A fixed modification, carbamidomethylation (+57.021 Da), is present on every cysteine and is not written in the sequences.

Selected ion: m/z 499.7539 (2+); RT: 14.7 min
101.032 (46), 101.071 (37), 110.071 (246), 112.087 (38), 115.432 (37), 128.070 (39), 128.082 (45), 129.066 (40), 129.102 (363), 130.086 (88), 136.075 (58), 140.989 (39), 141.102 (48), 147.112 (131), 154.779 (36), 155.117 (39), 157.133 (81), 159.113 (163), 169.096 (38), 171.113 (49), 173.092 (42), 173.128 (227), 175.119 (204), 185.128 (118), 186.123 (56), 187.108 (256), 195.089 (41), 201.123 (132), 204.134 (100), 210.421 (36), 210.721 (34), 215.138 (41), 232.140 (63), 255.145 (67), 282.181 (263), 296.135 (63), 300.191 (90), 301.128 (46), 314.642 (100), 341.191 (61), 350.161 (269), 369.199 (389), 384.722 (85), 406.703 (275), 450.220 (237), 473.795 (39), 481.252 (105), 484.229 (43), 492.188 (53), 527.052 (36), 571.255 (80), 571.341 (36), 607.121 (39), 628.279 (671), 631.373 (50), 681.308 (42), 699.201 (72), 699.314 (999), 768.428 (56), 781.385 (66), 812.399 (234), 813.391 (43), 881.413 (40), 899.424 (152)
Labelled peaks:
* 101.071 = AG-CO internal
* 110.071 = imm(H)
* 112.087 = imm(R-NH3)
* 129.066 = AG internal
* 157.133 = IA-CO internal
* 159.113 = a2
* 169.096 = b2-H2O
* 173.128 = SI-CO internal
* 175.119 = y1
* 185.128 = IA internal
* 187.108 = b2
* 195.089 = HG internal
* 201.123 = SI internal
* 232.140 = y2
* 282.181 = b3-H2O
* 300.191 = b3
* 314.642 = y6++
* 350.161 = y7++
* 369.199 = y3
* 406.703 = y8++
* 450.220 = y9++
* 484.229 = y4
* 571.255 = y5
* 628.279 = y6
* 681.308 = y7-H2O
* 699.314 = y7
* 812.399 = y8
* 881.413 = y9-H2O
* 899.424 = y9
Suggested sequence: VSIAGSDHGR, probability 0.99
Modifications: none; Share of listed intensity explained: 71%; Measured neutral mass: 997.493 Da; Stretches of unproven order: none

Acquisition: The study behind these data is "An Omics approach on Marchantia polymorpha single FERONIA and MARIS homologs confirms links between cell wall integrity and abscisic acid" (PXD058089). This sample is of Marchantia polymorpha origin. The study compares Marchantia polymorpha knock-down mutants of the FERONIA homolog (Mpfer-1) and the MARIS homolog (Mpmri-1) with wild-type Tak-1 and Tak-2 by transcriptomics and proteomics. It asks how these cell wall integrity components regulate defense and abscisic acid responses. Recorded for this sample: run type: fraction series; material: thallus with rhizoids; pooled conditions: Tak-1, Tak-2, Mpfer-1, Mpmri-1; extract: strong cation exchange fractionation; fraction: SCX fraction 8. Proteins were cut into peptides with trypsin. Run on Q Exactive Plus, fragmented with HCD.